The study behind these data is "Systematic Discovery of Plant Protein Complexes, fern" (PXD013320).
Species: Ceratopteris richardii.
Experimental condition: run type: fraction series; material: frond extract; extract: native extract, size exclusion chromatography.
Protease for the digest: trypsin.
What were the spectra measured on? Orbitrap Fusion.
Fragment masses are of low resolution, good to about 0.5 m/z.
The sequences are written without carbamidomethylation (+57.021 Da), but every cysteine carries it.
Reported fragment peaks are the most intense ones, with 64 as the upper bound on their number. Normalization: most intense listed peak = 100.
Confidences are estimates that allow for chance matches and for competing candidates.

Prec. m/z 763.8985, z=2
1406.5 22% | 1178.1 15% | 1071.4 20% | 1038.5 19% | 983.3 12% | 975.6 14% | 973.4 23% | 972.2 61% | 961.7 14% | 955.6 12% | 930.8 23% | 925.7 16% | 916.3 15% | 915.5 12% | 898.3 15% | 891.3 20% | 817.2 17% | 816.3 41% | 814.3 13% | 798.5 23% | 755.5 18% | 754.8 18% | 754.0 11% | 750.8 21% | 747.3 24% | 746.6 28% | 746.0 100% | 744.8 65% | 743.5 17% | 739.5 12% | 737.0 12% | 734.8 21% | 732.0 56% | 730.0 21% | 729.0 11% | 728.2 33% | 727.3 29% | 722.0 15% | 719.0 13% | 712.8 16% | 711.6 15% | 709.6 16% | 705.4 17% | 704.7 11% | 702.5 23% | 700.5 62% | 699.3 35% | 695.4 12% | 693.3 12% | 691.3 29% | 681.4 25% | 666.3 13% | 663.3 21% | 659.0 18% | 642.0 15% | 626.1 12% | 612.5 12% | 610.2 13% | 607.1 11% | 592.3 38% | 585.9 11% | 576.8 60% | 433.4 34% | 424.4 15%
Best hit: LKDVVGVGM[+15.9949]SYQSK - 99%
Mods: oxidation on M9
Chemical formula: C66H111N17O22S
Precursor error: +0.9 ppm
Neutral mass: 1525.782 Da
Order not shown by the fragments: L1-D3, G6-V7, G8-K14
Peak identities:
585.9 y11++
612.5 b6+ or y5+
711.6 b7+
754.8 precursor-H2O++
816.3 y7+
817.2 y7+ isotope
915.5 y8+ or b9+
972.2 y9+
973.4 y9+ isotope
1071.4 y10+